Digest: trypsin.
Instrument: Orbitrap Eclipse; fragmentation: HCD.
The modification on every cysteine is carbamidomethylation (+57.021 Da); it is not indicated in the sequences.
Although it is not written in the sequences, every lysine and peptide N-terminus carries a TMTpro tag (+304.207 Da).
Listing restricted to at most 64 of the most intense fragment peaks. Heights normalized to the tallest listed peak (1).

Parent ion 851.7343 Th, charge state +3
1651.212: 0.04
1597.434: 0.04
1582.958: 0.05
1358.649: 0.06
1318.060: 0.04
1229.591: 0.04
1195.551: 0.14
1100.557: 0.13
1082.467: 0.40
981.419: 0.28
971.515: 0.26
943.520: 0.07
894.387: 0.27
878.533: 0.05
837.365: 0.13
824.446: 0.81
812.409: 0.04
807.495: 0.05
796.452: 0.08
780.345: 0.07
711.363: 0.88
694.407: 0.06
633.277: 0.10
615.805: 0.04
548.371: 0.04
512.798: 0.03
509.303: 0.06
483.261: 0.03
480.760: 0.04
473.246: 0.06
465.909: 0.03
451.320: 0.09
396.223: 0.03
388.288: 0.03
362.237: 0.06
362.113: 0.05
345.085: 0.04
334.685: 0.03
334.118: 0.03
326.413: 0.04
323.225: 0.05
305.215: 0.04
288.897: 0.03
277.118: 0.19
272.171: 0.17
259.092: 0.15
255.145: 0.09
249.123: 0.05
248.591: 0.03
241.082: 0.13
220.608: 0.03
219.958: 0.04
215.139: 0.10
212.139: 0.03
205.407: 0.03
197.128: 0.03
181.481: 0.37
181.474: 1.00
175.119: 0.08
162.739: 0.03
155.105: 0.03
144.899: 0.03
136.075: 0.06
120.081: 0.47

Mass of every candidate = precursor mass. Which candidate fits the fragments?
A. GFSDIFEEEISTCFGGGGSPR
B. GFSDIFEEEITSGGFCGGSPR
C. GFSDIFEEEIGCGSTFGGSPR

B, sequence GFSDIFEEEITSGGFCGGSPR. Number of matched b and y ions: 14 for A, 18 for B and 13 for C.

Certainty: confident
What each peak is:
y1 175.119
y2 272.171
y5 473.246
y6 633.277
y7 780.345
y8 837.365
y9 894.387
y10 981.419
y11 1082.467
y12 1195.551
b1 362.237
b2 509.303
b4 711.363
b5 824.446
b6 971.515
b7 1100.557
b8 1229.591
b9 1358.649
y2-NH3 255.145
a5 796.452
a6 943.520
IT-H2O internal 197.128
IT internal 215.139
EE-H2O internal 241.082
FE-CO internal 249.123
EE internal 259.092
FE internal 277.118
CGGS internal 362.113
F immonium 120.081
whole tag 305.215